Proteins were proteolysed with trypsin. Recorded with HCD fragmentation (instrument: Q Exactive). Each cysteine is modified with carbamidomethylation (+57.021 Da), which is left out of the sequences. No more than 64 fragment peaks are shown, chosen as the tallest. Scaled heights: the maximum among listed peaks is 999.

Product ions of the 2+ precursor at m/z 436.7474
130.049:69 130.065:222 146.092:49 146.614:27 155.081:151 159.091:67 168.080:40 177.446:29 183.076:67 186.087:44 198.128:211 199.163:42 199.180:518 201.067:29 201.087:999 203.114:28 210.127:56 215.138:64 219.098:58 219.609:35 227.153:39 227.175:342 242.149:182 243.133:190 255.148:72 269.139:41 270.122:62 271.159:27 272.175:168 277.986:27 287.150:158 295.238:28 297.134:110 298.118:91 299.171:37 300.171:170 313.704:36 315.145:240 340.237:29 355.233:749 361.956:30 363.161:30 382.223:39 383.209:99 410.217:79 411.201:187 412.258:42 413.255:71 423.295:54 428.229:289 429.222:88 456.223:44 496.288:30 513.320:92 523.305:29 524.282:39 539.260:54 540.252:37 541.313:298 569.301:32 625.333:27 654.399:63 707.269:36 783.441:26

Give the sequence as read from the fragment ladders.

Neutral mass 871.480 Da (precursor m/z 436.7474, 2+).

b ions: N-terminus first, starting mass one proton (1.007):
b2 227.175: +226.168 = tentatively L/I + L/I
b3 355.233: +128.058 = Q
b4 541.313: +186.080 = W
b5 654.399: +113.086 = L/I
b6 783.441: +129.042 = E
The gap from the last b ion to the whole peptide (MH+, less water) is 71.04, which corresponds to A

What the steps support is <226.168>QWLEA; they leave the rest open. L stands for leucine or isoleucine, which have the same mass.

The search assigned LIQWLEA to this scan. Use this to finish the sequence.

Gap 226.168 -> LI (226.168)
Whole peptide: calculated 871.480 Da, measured 871.480.

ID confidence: 90%
Labelled peaks:
159.091,imm W
199.180,a2
201.087,y2-H2O
215.138,internal LE-CO
219.098,y2
227.175,b2
242.149,internal IQ
243.133,internal LE
272.175,internal WL-CO
287.150,internal QW-CO
300.171,internal WL
315.145,internal QW
355.233,b3
428.229,internal IQW
513.320,a4
523.305,b4-H2O
524.282,b4-NH3
541.313,b4
654.399,b5
783.441,b6